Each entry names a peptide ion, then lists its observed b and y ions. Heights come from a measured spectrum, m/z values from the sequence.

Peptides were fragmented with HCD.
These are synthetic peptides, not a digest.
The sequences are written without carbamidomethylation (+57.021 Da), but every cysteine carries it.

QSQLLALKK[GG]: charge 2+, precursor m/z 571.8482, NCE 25
216.0979[11] = b2
261.1557[22] = y1
344.1565[15] = b3
389.2507[29] = y2
457.2405[19] = b4
464.3029[4] = y7^2
502.3347[35] = y3
507.8189[3] = y8^2
570.3246[7] = b5
573.3719[100] = y4
641.3617[5] = b6
686.4559[71] = y5
754.4457[4] = b7
799.5400[32] = y6
882.5407[2] = b8
927.5986[18] = y7
1014.6306[8] = y8

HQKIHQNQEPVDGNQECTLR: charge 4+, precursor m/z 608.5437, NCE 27
175.1190[15] = y1
266.1248[6] = b2
275.1443[5] = y4^2
288.2030[11] = y2
339.6656[2] = y5^2
381.8600[17] = b9^3
389.2507[21] = y3
403.6949[10] = y6^2
414.2109[45] = b10^3
447.2337[2] = b11^3
460.7164[4] = y7^2
485.5760[8] = b12^3
489.2271[4] = y8^2
504.5832[4] = b13^3
507.7650[13] = b8^2
542.5975[14] = b14^3
546.7405[3] = y9^2
549.2814[76] = y4
572.2863[100] = b9^2
585.2837[15] = b15^3
620.8127[19] = b10^2
628.2979[3] = b16^3
644.3627[2] = b5
670.3469[59] = b11^2
678.3239[60] = y5
727.8604[37] = b12^2
756.3711[33] = b13^2
765.3696[3] = y19^3
806.3825[19] = y6
813.3926[24] = b14^2
877.4219[7] = b15^2
886.4642[2] = b7
920.4254[4] = y7
941.9432[3] = b16^2
977.4469[3] = y8
1092.4739[7] = y9
1143.5654[5] = b9

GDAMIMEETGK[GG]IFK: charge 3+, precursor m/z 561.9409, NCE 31
147.1128[35] = y1
173.0557[48] = b2
244.0928[70] = b3
294.1812[31] = y2
375.1333[16] = b4
404.2398[11] = y6^2
407.2653[22] = y3
468.7611[5] = y7^2
488.2173[6] = b5
533.2824[12] = y8^2
598.8026[58] = y9^2
649.4032[11] = y4
655.3447[41] = y10^2
706.4246[53] = y5
720.8649[10] = y11^2
756.3835[11] = y12^2
807.4723[61] = y6
936.5149[62] = y7
1065.5575[100] = y8
1196.5980[51] = y9
1309.6820[7] = y10

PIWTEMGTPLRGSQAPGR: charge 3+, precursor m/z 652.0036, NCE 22
211.1441[25] = b2
397.2234[5] = b3
519.7938[5] = y10^2
598.8284[15] = y12^2
664.3486[20] = y13^2
728.8699[15] = y14^2
779.3937[30] = y15^2
872.4334[100] = y16^2
928.9754[5] = y17^2